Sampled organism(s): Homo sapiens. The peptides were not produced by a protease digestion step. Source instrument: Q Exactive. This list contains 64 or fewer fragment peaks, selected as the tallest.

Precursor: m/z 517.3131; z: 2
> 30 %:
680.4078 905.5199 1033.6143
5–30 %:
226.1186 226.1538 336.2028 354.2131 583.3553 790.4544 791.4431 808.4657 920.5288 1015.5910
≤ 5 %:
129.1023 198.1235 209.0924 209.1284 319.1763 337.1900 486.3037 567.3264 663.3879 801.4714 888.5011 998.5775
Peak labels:
- 198.1235: int. PQ-28
- 209.1284: b2-17
- 226.1186: int. PQ
- 226.1538: b2
- 336.2028: b3-18
- 337.1900: b3-17
- 354.2131: b3
- 486.3037: y4
- 583.3553: y5
- 663.3879: y6-17
- 680.4078: y6
- 790.4544: y7-18
- 791.4431: y7-17
- 801.4714: b7
- 808.4657: y7
- 905.5199: y8
- 1033.6143: parent
Suggested sequence: KPQPPPRTL
Probability correct: 0.99
Modified residues: none | Elemental formula: C47H80N14O12 | Matched intensity: 91% | Cleavages seen: 6 of 8 | Protein's organism: Homo sapiens